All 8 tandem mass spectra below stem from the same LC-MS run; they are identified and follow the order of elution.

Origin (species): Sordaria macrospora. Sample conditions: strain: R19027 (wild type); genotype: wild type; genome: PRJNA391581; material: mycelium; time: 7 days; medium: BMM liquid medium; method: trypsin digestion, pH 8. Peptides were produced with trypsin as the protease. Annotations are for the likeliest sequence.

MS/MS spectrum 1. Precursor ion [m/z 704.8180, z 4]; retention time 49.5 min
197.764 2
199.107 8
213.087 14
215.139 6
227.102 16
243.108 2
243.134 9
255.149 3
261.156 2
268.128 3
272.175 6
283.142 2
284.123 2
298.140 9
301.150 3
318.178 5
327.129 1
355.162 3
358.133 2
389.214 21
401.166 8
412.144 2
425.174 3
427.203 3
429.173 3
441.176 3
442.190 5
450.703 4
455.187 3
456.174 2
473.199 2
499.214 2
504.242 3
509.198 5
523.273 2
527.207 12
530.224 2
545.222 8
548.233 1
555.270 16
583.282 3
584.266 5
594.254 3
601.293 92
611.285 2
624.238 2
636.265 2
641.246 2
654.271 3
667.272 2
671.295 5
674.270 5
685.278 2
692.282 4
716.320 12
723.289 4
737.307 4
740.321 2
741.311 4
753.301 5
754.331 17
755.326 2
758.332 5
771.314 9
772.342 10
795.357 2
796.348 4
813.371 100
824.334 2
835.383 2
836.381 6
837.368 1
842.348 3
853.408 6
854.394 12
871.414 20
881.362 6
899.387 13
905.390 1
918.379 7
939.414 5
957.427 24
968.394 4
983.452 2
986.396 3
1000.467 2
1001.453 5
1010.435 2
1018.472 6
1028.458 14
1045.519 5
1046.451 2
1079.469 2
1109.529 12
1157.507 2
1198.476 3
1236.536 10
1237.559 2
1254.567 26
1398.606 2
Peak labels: {"y2 +NK": 261.16, "y3 +G": 318.18, "y4 +A": 389.21, "y5 +D": 504.24, "y6 +P": 601.29, "y6++": 301.15, "y7 +D": 716.32, "y8 +P": 813.37, "y9++ +S": 450.70, "y10 +G": 957.43, "y11 +A": 1028.46, "y12 +E": 1157.51, "y13 +P": 1254.57, "y15 +GS": 1398.61, "b2 +IE": 243.13, "b6": 671.30, "b7 +T": 772.34, "b8 +V": 871.41, "b9 +F": 1018.47, "y6-H2O": 583.28, "y6-NH3": 584.27, "y8-H2O": 795.36, "y8-NH3": 796.35, "y9-NH3++": 442.19, "y10-H2O": 939.41, "y13-H2O": 1236.54, "y18-H2O++": 842.35, "b6-NH3": 654.27, "b7-H2O": 754.33, "b7-NH3": 755.33, "b8-H2O": 853.41, "b8-NH3": 854.39, "b9-H2O": 1000.47, "b9-NH3": 1001.45, "a2": 215.14, "int. PT": 199.11, "int. PD": 213.09, "int. PE": 227.10, "int. NQ": 243.11, "int. PDA": 284.12, "int. PEA": 298.14, "int. PEAG": 355.16, "int. NQD": 358.13, "int. PTSD": 401.17, "int. ANQD": 429.17, "int. PDAGN": 455.19, "int. PTSDGS": 545.22}
Ranking:
* IEANQDTVFPTSDGSPEAGSPDPDAGNK (99%)
PTMs: none | Molecular formula: C117H178N32O49 | Bonds covered: 18 of 27

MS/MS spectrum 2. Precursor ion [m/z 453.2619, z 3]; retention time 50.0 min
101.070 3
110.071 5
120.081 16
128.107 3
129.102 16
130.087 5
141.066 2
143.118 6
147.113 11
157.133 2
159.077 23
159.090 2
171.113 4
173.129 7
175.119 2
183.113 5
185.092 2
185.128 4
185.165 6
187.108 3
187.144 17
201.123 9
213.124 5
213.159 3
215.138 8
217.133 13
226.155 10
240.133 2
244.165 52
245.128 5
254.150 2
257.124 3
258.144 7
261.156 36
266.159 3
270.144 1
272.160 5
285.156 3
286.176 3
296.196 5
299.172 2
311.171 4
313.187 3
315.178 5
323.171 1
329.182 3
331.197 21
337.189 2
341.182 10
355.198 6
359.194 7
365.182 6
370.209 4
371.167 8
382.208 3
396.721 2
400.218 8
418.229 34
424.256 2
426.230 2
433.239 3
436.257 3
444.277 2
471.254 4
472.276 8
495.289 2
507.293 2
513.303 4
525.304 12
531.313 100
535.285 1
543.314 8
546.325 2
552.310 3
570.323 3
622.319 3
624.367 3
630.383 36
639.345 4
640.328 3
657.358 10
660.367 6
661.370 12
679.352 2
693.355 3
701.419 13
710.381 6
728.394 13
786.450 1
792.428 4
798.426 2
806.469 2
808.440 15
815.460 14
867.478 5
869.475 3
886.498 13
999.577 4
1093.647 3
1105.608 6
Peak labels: {"y1 +K": 147.11, "y2 +P": 244.17, "y3 +S": 331.20, "y4 +S": 418.23, "y5 +I": 531.31, "y5++": 266.16, "y6 +V": 630.38, "y7 +A": 701.42, "y8 +N": 815.46, "y9 +A": 886.50, "y10 +L": 999.58, "b2 +SA": 159.08, "b3 +V": 258.14, "b4 +T": 359.19, "b5 +L": 472.28, "b6 +A": 543.31, "b7 +N": 657.36, "b8 +A": 728.39, "y1-H2O": 129.10, "y1-NH3": 130.09, "y2-H2O": 226.16, "y3-H2O": 313.19, "y4-H2O": 400.22, "y5-H2O": 513.30, "y9-NH3": 869.48, "b2-H2O": 141.07, "b3-H2O": 240.13, "b4-H2O": 341.18, "b6-H2O": 525.30, "b7-H2O": 639.35, "b7-NH3": 640.33, "b8-H2O": 710.38, "int. AV-CO": 143.12, "int. LA-CO": 157.13, "int. AV": 171.11, "int. VT-CO": 173.13, "int. VT-H2O": 183.11, "int. SP": 185.09, "int. LA": 185.13, "int. VI-CO": 185.17, "int. TL-CO": 187.14, "int. VT": 201.12, "int. VI": 213.16, "int. TL": 215.14, "int. AVT-H2O": 254.15, "int. ANA": 257.12, "int. AVT": 272.16, "int. NAV": 285.16, "int. TLA": 286.18, "int. LAN": 299.17, "int. LANA": 370.21}
Ranking:
* SAVTLANAVISSPK (99%)
PTMs: none | Molecular formula: C59H104N16O20 | Bonds covered: 12 of 13

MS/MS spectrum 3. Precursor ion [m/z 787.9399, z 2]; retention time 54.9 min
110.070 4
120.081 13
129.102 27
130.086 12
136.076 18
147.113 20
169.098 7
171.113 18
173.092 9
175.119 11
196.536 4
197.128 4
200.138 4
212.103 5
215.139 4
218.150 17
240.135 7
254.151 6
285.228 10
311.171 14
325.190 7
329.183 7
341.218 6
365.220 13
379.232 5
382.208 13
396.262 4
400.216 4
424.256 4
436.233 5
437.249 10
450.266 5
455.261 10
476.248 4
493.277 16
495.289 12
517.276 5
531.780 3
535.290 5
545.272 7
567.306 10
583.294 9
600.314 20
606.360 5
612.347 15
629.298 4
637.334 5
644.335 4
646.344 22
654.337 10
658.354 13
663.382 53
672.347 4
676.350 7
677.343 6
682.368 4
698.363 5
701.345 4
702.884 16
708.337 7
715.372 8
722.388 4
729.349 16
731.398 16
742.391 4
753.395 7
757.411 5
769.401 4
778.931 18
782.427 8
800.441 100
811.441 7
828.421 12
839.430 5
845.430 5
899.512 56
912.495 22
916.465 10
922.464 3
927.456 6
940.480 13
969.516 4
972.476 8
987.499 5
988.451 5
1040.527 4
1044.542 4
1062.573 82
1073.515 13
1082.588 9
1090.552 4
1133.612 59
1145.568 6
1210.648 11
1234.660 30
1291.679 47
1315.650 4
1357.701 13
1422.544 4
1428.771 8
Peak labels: {"y1 +K": 147.11, "y2 +A": 218.15, "y3 +F": 365.22, "y4 +Q": 493.28, "y5 +L": 606.36, "y6 +G": 663.38, "y7 +H": 800.44, "y8 +V": 899.51, "y9 +Y": 1062.57, "y10 +A": 1133.61, "y10++": 567.31, "y11 +T": 1234.66, "y12 +G": 1291.68, "y12++": 646.34, "y13++ +L": 702.88, "y14++ +G": 731.40, "b2 +LG": 171.11, "b4 +LG": 341.22, "b9": 912.50, "b10 +G": 969.52, "b11 +L": 1082.59, "b12 +Q": 1210.65, "b14 +FA": 1428.77, "y1-H2O": 129.10, "y1-NH3": 130.09, "y2-H2O": 200.14, "y4-NH3": 476.25, "y12-H2O++": 637.33, "y14-H2O++": 722.39, "b5-H2O": 424.26, "b6-H2O": 495.29, "b7-H2O": 658.35, "precursor-H2O++": 778.93, "int. TA": 173.09, "int. GLGT": 329.18, "int. HGLQ": 436.23, "Imm-H": 110.07, "Imm-F": 120.08, "Imm-Y": 136.08}
Ranking:
* LGLGTAYVHGLQFAK (99%)
PTMs: none | Molecular formula: C74H115N19O19 | Bonds covered: 14 of 14

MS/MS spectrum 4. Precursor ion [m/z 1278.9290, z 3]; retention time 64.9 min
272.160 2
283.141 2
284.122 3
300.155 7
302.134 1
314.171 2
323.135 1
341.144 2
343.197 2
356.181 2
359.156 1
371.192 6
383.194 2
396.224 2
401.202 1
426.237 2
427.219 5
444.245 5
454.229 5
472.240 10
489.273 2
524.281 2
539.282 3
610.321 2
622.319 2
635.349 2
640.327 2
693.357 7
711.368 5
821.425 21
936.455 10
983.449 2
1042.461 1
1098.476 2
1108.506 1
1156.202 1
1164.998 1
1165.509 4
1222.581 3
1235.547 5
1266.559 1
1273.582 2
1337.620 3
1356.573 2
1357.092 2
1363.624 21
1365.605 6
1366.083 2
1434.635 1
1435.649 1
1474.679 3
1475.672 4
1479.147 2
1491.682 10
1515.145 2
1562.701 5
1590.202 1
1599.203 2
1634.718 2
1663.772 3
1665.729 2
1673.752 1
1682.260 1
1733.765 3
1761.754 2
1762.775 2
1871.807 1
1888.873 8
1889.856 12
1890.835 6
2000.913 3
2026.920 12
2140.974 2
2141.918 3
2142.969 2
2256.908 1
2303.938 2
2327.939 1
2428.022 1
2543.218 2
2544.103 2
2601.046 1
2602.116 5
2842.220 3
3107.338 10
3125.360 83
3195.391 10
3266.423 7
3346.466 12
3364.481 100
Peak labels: {"y4": 489.27, "y7 +GFQ": 821.43, "y8 +D": 936.46, "y10 +GD": 1108.51, "y11 +G": 1165.51, "y12 +T": 1266.56, "y13 +P": 1363.62, "y14 +A": 1434.64, "y15 +G": 1491.68, "y16 +A": 1562.70, "y17 +T": 1663.77, "y19 +PE": 1889.86, "y20 +H": 2026.92, "y21 +D": 2141.92, "y27": 2842.22, "y31": 3195.39, "y32 +A": 3266.42, "y33++ +P": 1682.26, "b3 +GLE": 300.16, "b4 +A": 371.19, "b5 +T": 472.24, "b7 +PA": 640.33, "b8 +A": 711.37, "b34": 3346.47, "b34++": 1673.75, "y15-NH3": 1474.68, "y26-NH3++": 1356.57, "y30-NH3": 3107.34, "b5-H2O": 454.23, "b7-H2O": 622.32, "b8-H2O": 693.36, "a3": 272.16, "a4": 343.20, "a5": 444.25, "int. PAN": 283.14, "int. EAT-H2O": 284.12, "int. EAT": 302.13, "int. LEA": 314.17, "int. ETAG": 359.16, "int. PANI": 396.22, "int. PANIQ": 524.28, "y14 M+1": 1435.65, "y15-NH3 M+1": 1475.67}
Ranking:
* GLEATPAAPANIQSWADDHPETAGAPTGGDDGFQSVQR (99%)
PTMs: none | Molecular formula: C163H244N48O60 | Bonds covered: 21 of 37

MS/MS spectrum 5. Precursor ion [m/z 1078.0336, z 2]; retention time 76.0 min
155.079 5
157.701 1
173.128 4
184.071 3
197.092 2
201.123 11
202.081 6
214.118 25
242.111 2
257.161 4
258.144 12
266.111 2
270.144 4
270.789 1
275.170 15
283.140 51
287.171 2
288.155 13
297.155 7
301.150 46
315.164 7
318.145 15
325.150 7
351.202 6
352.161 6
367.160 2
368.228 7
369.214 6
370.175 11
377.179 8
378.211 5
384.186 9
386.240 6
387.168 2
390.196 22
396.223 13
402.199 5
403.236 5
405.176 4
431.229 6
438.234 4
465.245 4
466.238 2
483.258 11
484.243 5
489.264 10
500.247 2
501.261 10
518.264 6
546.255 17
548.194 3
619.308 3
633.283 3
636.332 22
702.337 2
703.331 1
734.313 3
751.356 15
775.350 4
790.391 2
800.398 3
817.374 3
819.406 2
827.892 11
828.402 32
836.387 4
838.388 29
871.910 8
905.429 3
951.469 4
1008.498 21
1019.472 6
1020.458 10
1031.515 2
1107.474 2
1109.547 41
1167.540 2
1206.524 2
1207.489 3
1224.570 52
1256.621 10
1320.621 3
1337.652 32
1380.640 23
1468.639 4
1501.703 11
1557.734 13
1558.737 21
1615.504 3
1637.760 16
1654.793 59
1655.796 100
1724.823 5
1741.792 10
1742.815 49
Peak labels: {"y2 +QK": 275.17, "y3 +D": 390.20, "y4 +V": 489.26, "y5 +F": 636.33, "y6 +D": 751.36, "y7 +S": 838.39, "y8 +L": 951.47, "y9 +G": 1008.50, "y10 +T": 1109.55, "y11 +D": 1224.57, "y12 +I": 1337.65, "y14 +GY": 1557.73, "y15 +P": 1654.79, "y15++": 827.89, "y16 +S": 1741.79, "b2 +VN": 214.12, "b3 +S": 301.15, "b5 +IS": 501.26, "y2-H2O": 257.16, "y2-NH3": 258.14, "y5-NH3": 619.31, "y12-NH3": 1320.62, "y15-NH3": 1637.76, "y16-NH3": 1724.82, "y19-H2O++": 1019.47, "b2-NH3": 197.09, "b3-H2O": 283.14, "b4-H2O": 396.22, "b5-H2O": 483.26, "b5-NH3": 484.24, "b8-H2O": 800.40, "b15-H2O": 1501.70, "int. PG": 155.08, "int. SI-CO": 173.13, "int. NS-H2O": 184.07, "int. SI": 201.12, "int. NS": 202.08, "int. SPG": 242.11, "int. SIS-H2O": 270.14, "int. SIS": 288.16, "int. NSI-H2O": 297.16, "int. NSI": 315.16, "int. PGY": 318.15, "int. NSIS": 402.20, "int. SPGY": 405.18, "int. PGYI": 431.23, "int. PGYID": 546.26, "y14 M+1": 1558.74, "y15 M+1": 1655.80}
Ranking:
* VNSISPGYIDTGLSDFVDQK (99%)
PTMs: none | Molecular formula: C95H147N23O34 | Bonds covered: 16 of 19

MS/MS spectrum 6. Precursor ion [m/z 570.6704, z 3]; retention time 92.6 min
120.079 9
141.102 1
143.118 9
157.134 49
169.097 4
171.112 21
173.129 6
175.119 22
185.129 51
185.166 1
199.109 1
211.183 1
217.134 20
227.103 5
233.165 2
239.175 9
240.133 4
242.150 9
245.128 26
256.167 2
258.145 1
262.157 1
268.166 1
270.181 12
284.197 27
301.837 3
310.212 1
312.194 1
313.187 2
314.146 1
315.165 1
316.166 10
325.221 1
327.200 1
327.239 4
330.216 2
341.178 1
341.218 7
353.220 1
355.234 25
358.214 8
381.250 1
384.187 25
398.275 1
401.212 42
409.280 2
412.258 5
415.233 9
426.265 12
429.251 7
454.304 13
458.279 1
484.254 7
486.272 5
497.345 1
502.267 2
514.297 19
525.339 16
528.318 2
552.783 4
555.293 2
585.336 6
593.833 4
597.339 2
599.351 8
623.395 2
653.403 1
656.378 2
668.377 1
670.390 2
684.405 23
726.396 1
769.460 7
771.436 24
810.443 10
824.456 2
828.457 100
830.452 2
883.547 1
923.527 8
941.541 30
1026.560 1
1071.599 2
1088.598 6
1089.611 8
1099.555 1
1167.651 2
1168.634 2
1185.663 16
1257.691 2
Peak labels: {"y1 +R": 175.12, "y3 +PE": 401.21, "y4 +L": 514.30, "y6 +IG": 684.41, "y7 +S": 771.44, "y8 +G": 828.46, "y9 +I": 941.54, "y11 +PF": 1185.66, "b2 +AL": 185.13, "b3 +V": 284.20, "b4 +A": 355.23, "b5 +V": 454.30, "b6 +A": 525.34, "b8 +PF": 769.46, "y3-NH3": 384.19, "y8-H2O": 810.44, "y9-H2O": 923.53, "y11-H2O": 1167.65, "y11-NH3": 1168.63, "a2": 157.13, "a4": 327.24, "a6": 497.35, "int. AP-CO": 141.10, "int. VA-CO": 143.12, "int. AP": 169.10, "int. VA": 171.11, "int. PE-CO": 199.11, "int. PF-CO": 217.13, "int. PE": 227.10, "int. IGS-H2O": 240.13, "int. AVA": 242.15, "int. PF": 245.13, "int. IGS": 258.15, "int. VAP": 268.17, "int. VAV": 270.18, "int. GSIG": 315.17, "int. APF": 316.17, "int. VAVA": 341.22, "int. PFI": 358.21, "int. IGLP": 381.25, "int. VAPF": 415.23, "int. APFI": 429.25, "int. PFIGS": 502.27, "Imm-F": 120.08}
Ranking:
* ALVAVAPFIGSIGLPER (99%)
PTMs: none | Molecular formula: C80H132N20O21 | Bonds covered: 12 of 16

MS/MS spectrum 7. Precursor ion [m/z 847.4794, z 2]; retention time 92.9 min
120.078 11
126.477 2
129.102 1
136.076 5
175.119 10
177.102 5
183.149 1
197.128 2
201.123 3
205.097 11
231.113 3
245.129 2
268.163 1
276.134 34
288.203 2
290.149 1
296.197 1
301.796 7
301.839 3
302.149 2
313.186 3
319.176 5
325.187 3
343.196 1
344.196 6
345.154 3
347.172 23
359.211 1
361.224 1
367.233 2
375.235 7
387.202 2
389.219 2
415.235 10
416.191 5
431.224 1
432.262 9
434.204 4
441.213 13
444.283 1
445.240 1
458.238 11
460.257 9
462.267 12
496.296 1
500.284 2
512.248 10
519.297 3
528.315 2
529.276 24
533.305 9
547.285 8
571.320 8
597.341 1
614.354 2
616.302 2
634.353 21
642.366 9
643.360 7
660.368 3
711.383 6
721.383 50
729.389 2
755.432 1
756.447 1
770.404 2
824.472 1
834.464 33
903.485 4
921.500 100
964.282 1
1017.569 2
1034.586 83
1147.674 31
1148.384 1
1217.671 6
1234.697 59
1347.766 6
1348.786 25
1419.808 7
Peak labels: {"y1 +R": 175.12, "y2 +L": 288.20, "y3 +S": 375.24, "y4 +S": 462.27, "y5 +A": 533.31, "y6 +T": 634.35, "y7 +S": 721.38, "y8 +L": 834.46, "y9 +S": 921.50, "y10 +L": 1034.59, "y11 +L": 1147.67, "y12 +S": 1234.70, "b2 +GF": 205.10, "b3 +A": 276.13, "b4 +A": 347.17, "b5 +L": 460.26, "b6 +S": 547.29, "b7 +L": 660.37, "y4-NH3": 445.24, "y9-H2O": 903.49, "y12-NH3": 1217.67, "b6-H2O": 529.28, "b7-H2O": 642.37, "a2": 177.10, "a4": 319.18, "a5": 432.26, "a6": 519.30, "int. LS": 201.12, "int. FAA": 290.15, "int. AALS": 343.20}
Ranking:
* GFAALSLLSLSTASSLR (99%)
PTMs: none | Molecular formula: C75H128N20O24 | Bonds covered: 15 of 16

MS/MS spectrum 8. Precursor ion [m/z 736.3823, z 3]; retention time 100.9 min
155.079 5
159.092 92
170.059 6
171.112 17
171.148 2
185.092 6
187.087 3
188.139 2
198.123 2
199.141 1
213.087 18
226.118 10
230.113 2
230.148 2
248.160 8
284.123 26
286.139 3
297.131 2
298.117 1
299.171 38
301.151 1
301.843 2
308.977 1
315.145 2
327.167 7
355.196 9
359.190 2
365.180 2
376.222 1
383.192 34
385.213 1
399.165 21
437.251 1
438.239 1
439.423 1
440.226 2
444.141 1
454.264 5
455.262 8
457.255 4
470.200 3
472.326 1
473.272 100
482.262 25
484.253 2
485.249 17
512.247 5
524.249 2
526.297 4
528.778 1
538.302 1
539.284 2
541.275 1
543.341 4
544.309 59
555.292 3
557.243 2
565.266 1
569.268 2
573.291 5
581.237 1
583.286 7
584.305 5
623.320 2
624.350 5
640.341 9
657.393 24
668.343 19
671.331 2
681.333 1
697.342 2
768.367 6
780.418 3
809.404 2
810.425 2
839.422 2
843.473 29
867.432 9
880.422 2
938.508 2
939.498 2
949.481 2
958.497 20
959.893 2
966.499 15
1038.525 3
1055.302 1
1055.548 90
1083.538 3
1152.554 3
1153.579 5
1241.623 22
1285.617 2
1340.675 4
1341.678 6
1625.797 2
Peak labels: {"y2 +TK": 248.16, "y3 +Q": 376.22, "y4 +P": 473.27, "y5 +A": 544.31, "y6 +I": 657.39, "y7 +W": 843.47, "y8 +D": 958.50, "y9 +P": 1055.55, "y10 +W": 1241.62, "b2 +GL": 171.11, "b3 +Q": 299.17, "b4 +W": 485.25, "b7 +PGE": 768.37, "b8 +V": 867.43, "b9 +V": 966.50, "y2-H2O": 230.15, "y3-NH3": 359.19, "y4-H2O": 455.26, "y5-H2O": 526.30, "y9-NH3": 1038.53, "b9-NH3": 949.48, "a4": 457.26, "a9": 938.51, "int. PD-CO": 185.09, "int. PQ-CO": 198.12, "int. PD": 213.09, "int. PQ": 226.12, "int. QT": 230.11, "int. PGE": 284.12, "int. GEV": 286.14, "int. QW": 315.15, "int. PQT": 327.17, "int. PGEV": 383.19, "int. WPD": 399.17, "int. WPGE": 470.20, "int. PGEVV": 482.26, "int. PDWI": 512.25, "int. PDWIA": 583.29, "int. PGEVVW": 668.34, "Imm-W": 159.09}
Ranking:
* GLQWPGEVVWPDWIAPQTK (99%)
PTMs: none | Molecular formula: C106H151N25O27 | Bonds covered: 14 of 18